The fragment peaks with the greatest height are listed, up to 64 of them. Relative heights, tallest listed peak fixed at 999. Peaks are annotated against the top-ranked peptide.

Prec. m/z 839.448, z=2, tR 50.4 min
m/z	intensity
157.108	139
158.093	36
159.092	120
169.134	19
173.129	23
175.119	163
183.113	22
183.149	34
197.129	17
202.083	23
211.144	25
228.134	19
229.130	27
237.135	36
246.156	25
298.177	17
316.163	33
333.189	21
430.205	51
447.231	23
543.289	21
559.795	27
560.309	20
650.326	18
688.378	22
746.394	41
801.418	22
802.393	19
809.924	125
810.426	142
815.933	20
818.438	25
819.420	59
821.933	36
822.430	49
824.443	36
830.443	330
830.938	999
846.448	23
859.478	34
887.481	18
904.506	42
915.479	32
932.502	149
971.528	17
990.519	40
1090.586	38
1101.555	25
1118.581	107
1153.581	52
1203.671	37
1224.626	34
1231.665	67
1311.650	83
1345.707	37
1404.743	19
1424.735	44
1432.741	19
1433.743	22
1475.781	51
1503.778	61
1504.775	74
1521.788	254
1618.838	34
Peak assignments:
mz,ion
157.108,y1-18
158.093,y1-17
159.092,W immonium
175.119,y1
183.149,internal PL-28
202.083,internal NS
211.144,internal PL
228.134,internal LN
229.130,y2-17
237.135,b2-17
246.156,y2
298.177,internal PLS
316.163,y3-17
333.189,y3
430.205,y4-17
447.231,y4
543.289,y5-17
559.795,b9^2
560.309,y5
688.378,b6
746.394,y6
802.393,b7-17
819.420,b7
830.443,precursor-18^2
830.938,precursor-17^2
859.478,y7
904.506,a8
915.479,b8-17
932.502,b8
990.519,y8
1090.586,a9
1101.555,b9-17
1118.581,b9
1153.581,y9
1203.671,a10
1224.626,y10
1231.665,b10
1311.650,y11
1345.707,b11
1404.743,a12
1424.735,y12
1432.741,b12
1433.743,b12 isotope
1475.781,a13
1503.778,b13
1504.775,b13 isotope
1521.788,y13
Candidates: {"RPLSAYMLWLNSAR": "99%"}
PTMs: none | Formula: C76H120N22O19S | Explained intensity: 85% | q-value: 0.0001 | From protein: High mobility group protein D (HmgD, Q05783) | Protein positions: 7-20 | Observed mass: 1676.881 Da | Order not fixed by the main ion series: none

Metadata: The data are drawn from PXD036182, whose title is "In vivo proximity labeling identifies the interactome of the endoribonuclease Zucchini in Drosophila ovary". Origin (species): Drosophila melanogaster. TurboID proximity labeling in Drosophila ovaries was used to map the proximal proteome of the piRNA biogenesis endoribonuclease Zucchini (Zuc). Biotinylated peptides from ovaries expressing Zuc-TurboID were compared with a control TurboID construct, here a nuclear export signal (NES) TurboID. The sample: material: ovary; genotype: transgenic Zucchini-TurboID; treatment: bait: Zucchini-TurboID; extract: streptavidin-enriched biotinylated peptides. Protein digestion was performed with trypsin. Acquisition details: instrument Orbitrap Eclipse, fragmentation HCD.